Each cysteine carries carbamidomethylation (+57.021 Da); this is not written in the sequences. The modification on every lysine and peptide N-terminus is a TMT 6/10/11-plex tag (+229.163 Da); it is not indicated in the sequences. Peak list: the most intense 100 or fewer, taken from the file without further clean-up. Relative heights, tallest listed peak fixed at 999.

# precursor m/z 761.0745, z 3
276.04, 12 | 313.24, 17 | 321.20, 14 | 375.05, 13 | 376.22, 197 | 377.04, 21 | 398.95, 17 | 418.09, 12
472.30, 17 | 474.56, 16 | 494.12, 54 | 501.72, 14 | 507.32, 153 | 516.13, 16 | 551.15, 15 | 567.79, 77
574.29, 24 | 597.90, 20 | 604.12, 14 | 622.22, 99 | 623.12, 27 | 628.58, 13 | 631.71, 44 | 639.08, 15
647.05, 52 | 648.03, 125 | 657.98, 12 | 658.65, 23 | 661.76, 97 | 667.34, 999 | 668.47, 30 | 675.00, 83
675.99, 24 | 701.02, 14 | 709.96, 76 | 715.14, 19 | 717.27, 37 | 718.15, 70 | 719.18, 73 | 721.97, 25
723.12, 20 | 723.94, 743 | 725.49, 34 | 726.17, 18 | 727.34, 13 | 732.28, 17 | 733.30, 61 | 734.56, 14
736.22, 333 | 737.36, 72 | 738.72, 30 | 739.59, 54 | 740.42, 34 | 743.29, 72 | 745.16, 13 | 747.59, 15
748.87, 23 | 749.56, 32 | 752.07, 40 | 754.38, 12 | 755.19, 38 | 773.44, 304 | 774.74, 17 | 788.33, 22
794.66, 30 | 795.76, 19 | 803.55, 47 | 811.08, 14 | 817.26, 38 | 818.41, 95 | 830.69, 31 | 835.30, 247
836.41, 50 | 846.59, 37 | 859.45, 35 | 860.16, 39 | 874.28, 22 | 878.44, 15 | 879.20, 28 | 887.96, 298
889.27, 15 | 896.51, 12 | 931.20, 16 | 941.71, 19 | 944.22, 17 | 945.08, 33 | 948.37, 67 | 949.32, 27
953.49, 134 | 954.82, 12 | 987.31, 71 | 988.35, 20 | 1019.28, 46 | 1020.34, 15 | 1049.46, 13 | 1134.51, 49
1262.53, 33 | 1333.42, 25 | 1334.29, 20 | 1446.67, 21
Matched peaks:
  376.22 y1 +K
  507.32 y2 +M
  622.22 y3 +D
  736.22 y4 +N
  835.30 y5 +V
  948.37 y6 +I
  574.29 y8^2 +QA
  648.03 y9^2 +F
  647.05 b4
  817.26 b6 +LG
  874.28 b7 +G
  987.31 b8 +L
  494.12 b8^2
  1134.51 b9 +F
  567.79 b9^2
  1262.53 b10 +Q
  631.71 b10^2
  1333.42 b11 +A
  667.34 b11^2
  1446.67 b12 +I
  723.94 b12^2
  773.44 b13^2 +V
  887.96 b15^2 +ND
  953.49 b16^2 +M
  718.15 y4-18
  719.18 y4-17
  818.41 y13^2 or y5-17
  377.04 y1 M+1
  623.12 y3 M+1
  737.36 y4 M+1
  836.41 y5 M+1
  949.32 y6 M+1
  988.35 b8 M+1
  1334.29 b11 M+1
Plausible peptides:
  ECGALGGLFQAIVNDMK	high, 99%
Modifications: only the fixed ones; Chemical formula: C94[13C]8H167N23[15N]2O29S2; Monoisotopic mass: 2280.2012 Da; Mass error: +0.2 ppm; Matched intensity: 73%; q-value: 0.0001; Protein: Protein MTSS 2 (Mtss2, Q6P9S0); Taxon: Mus musculus; Measured neutral mass: 2280.202 Da; Stretches of unproven order: E1-A4, L5-G6

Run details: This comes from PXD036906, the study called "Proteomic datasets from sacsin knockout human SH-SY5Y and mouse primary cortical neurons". Sample from Mus musculus. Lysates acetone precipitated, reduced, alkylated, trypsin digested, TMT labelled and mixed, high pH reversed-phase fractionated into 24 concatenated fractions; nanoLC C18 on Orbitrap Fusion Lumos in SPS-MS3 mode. Digest: trypsin. Fragmentation | CID. Fragment tolerance: 0.5 m/z.